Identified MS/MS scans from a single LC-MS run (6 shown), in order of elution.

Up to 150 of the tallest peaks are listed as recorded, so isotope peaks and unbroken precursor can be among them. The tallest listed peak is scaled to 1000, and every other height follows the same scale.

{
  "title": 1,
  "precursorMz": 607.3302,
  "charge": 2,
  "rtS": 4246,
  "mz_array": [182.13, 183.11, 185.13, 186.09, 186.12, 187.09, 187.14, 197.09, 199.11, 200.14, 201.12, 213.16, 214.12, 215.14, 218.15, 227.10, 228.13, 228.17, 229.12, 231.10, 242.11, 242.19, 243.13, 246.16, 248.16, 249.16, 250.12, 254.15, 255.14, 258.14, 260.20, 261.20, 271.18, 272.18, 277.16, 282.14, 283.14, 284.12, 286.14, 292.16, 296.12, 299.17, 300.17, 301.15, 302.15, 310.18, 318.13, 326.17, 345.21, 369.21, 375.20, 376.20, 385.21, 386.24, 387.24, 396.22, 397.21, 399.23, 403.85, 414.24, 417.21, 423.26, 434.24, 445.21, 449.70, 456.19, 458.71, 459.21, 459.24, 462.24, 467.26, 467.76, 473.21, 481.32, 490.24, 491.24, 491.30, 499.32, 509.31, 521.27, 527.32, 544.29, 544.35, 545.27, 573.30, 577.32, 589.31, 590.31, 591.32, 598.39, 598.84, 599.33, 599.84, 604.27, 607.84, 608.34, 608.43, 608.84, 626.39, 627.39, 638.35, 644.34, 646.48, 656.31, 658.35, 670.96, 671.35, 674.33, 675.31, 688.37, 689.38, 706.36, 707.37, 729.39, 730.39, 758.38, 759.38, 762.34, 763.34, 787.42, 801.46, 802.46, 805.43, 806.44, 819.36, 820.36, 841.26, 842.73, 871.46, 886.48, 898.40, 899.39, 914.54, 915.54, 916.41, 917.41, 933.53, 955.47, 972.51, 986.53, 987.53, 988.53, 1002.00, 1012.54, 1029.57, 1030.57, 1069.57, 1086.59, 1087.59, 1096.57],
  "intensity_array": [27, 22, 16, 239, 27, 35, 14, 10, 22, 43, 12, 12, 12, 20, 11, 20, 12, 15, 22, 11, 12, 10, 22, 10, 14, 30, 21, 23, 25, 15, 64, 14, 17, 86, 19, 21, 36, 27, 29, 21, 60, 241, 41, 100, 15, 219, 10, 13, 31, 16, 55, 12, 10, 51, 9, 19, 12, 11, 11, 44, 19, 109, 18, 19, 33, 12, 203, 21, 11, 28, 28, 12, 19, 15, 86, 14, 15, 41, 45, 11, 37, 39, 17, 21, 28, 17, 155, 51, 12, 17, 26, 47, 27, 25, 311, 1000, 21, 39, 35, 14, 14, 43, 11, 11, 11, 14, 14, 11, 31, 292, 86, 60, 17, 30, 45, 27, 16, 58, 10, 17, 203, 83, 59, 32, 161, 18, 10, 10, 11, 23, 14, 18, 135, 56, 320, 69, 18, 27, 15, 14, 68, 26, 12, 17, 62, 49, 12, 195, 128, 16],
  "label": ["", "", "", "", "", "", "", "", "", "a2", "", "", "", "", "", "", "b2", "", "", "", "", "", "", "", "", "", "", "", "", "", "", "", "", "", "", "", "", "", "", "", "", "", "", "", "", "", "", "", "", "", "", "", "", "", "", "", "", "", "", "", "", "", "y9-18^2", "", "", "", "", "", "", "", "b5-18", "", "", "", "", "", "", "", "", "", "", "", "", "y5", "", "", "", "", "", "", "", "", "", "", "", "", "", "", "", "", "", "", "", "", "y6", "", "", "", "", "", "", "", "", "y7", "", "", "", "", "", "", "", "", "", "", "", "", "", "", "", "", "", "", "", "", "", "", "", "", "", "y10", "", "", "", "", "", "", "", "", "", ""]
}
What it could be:
#1 QVTGVAISPADR (0.90)
Protein's organism: Chlorobaculum tepidum; Precursor neutral mass: 1212.646 Da
Likely co-fragmented peptide: KGDLLVVNNSR [z=2] - b2 186.12, b3 301.15, y3 376.20, b4 414.24, y4 490.24, b5 527.32, y5 589.31, b6 626.39, y6 688.37, y7 801.46, y8 914.54, y9 1029.57, y10 1086.59

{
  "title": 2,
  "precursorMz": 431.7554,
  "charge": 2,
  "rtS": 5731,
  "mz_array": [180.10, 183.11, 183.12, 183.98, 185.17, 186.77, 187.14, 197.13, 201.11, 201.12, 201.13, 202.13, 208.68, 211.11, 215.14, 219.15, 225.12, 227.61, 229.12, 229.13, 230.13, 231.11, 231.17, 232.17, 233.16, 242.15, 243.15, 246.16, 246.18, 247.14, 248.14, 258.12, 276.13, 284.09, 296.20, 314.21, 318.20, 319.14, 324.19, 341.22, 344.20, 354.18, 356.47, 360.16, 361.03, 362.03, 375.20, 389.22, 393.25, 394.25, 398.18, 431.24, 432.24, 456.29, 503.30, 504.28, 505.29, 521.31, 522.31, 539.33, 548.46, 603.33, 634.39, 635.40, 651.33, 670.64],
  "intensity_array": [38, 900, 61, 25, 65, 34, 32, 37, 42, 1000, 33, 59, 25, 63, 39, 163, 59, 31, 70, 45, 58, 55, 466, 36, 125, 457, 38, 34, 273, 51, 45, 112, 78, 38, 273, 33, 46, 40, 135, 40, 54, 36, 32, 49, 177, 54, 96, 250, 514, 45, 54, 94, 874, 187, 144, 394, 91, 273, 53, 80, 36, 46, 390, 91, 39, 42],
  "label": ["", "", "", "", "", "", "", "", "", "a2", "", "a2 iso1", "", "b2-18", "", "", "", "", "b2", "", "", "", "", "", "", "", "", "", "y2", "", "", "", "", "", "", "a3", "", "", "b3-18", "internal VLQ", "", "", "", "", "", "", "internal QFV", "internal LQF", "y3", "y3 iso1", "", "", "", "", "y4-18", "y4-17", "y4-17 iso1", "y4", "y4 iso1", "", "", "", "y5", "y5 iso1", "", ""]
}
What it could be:
#1 EVLQFVK (0.90)
Protein's organism: Chlorobaculum tepidum; Precursor neutral mass: 861.496 Da

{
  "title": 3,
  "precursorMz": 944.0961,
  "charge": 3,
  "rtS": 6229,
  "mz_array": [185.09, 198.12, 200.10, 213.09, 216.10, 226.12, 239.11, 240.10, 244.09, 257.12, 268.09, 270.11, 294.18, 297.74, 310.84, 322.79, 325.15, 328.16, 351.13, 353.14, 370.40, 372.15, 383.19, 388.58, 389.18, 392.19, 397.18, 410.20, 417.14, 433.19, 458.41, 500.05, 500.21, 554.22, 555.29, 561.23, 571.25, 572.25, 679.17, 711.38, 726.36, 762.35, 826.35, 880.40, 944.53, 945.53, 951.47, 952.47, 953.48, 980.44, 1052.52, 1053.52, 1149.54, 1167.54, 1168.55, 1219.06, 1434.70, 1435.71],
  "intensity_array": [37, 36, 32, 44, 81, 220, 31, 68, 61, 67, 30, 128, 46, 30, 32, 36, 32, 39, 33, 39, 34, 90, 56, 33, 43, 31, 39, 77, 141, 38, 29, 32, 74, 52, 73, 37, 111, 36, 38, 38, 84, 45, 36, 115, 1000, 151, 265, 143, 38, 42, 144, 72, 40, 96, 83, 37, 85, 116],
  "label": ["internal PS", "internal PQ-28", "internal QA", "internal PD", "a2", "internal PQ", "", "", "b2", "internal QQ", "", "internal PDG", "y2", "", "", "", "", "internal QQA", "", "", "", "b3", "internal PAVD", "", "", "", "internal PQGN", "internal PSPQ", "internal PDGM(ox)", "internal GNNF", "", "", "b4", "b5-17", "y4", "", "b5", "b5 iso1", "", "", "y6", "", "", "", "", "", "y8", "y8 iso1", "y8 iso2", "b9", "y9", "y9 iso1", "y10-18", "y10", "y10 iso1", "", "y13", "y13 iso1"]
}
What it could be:
#1 NEQQAPSPQPDGM(ox)PAVDTPQGNNFFK (0.90)
Protein's organism: Chlorobaculum tepidum; Precursor neutral mass: 2829.266 Da

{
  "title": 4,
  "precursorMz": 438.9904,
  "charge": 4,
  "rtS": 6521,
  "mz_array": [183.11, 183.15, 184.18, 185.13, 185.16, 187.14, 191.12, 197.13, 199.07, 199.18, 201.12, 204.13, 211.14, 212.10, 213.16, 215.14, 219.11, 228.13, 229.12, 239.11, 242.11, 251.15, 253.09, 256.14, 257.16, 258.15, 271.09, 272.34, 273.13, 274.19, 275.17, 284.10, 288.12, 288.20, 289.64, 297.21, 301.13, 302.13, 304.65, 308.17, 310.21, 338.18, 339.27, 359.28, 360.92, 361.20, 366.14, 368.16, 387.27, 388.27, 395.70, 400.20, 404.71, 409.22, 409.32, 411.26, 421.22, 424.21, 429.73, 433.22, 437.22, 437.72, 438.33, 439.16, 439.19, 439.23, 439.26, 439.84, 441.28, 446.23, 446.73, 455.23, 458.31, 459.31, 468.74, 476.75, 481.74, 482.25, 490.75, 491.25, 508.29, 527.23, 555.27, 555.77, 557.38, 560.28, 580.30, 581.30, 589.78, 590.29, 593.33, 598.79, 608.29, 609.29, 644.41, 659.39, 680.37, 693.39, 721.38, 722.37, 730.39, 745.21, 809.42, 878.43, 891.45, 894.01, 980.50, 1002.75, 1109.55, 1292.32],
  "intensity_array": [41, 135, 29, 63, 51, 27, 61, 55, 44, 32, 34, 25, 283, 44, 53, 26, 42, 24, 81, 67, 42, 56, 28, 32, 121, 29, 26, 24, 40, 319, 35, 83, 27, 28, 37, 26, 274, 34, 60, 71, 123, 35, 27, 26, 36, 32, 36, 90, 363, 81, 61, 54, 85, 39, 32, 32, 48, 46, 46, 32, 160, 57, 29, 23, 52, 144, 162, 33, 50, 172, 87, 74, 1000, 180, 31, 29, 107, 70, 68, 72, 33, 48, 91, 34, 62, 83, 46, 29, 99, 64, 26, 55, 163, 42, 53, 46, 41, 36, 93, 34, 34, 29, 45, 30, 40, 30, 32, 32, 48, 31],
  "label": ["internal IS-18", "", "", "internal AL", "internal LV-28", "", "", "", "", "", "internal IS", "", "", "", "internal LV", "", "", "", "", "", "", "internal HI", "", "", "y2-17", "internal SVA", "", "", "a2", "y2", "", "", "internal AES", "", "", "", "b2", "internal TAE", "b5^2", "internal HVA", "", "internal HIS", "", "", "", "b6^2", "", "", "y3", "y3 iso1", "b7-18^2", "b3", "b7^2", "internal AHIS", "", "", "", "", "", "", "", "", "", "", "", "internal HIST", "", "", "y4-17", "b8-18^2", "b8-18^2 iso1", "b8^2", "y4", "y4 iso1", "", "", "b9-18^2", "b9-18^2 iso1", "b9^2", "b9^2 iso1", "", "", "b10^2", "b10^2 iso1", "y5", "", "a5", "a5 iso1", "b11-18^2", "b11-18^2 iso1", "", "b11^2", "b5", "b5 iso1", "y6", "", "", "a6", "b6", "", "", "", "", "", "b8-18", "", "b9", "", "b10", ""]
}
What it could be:
#1 YHVAHISTAESVALVR (0.99)
Protein's organism: Chlorobaculum tepidum; Precursor neutral mass: 1751.932 Da

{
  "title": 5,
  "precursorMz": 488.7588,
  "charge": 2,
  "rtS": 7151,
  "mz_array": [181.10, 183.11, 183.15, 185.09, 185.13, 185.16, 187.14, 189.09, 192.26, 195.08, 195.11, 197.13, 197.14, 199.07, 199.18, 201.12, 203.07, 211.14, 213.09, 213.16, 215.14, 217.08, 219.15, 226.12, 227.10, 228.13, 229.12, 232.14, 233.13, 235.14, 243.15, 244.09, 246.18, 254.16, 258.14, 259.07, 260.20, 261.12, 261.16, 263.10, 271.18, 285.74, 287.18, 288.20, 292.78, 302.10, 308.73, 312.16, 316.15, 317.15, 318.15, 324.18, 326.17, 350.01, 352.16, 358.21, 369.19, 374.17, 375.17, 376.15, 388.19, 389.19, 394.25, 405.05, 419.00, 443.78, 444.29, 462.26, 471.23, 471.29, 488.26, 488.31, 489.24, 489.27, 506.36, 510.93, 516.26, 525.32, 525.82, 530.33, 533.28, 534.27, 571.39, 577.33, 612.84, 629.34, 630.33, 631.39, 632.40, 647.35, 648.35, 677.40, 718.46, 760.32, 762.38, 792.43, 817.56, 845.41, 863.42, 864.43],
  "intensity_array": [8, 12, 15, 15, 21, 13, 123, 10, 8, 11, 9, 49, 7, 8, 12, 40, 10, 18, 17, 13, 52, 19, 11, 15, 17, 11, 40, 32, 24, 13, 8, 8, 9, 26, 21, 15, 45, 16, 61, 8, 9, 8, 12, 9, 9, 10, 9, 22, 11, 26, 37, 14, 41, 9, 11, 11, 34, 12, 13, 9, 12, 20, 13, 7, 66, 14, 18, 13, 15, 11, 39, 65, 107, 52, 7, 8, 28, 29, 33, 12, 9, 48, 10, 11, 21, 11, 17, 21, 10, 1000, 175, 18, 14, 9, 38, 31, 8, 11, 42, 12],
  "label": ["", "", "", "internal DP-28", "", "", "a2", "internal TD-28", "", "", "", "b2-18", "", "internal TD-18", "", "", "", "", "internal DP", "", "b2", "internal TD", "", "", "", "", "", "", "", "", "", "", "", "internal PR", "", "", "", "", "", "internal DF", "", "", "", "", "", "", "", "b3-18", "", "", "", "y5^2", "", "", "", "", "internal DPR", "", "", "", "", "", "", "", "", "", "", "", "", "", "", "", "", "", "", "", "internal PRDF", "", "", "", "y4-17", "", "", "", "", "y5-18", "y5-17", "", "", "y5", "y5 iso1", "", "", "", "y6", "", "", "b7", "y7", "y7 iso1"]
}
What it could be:
#1 LTDPRDFL (0.98)
Protein's organism: Chlorobaculum tepidum; Precursor neutral mass: 975.503 Da

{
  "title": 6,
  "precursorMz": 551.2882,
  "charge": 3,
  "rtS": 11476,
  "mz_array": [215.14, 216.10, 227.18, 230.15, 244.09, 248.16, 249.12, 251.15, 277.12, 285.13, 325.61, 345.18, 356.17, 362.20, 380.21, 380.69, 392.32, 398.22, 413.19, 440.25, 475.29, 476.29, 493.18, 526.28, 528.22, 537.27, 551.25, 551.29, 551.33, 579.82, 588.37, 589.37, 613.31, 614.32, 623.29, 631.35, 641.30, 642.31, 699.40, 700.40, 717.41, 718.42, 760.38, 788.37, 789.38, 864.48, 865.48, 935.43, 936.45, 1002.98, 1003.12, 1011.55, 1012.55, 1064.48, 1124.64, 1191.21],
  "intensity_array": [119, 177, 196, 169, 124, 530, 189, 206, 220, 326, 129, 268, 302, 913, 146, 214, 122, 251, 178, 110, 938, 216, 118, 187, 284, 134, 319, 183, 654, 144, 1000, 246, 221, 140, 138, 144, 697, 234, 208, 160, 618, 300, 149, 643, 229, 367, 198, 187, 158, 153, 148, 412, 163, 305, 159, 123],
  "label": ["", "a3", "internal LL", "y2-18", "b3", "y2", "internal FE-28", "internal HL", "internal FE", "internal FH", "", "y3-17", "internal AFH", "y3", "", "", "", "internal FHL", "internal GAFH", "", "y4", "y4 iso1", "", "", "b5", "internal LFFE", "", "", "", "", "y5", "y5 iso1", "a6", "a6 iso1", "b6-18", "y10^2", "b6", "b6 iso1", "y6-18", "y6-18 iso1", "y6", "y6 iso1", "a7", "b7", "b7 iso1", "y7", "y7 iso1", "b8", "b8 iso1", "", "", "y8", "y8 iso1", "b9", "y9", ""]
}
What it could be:
#1 DGAFHLFFELLNTK (0.99)
Protein's organism: Chlorobaculum tepidum; Precursor neutral mass: 1650.843 Da

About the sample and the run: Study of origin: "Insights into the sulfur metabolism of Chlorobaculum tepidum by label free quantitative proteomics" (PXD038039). Sample origin: Chlorobaculum tepidum TLS. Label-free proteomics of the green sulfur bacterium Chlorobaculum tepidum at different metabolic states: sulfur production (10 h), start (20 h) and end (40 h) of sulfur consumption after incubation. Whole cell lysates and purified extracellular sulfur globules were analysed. Sample conditions: material: whole cell lysate; time: 20 hours post incubation. For digestion, trypsin was used. The method of fragmentation was HCD.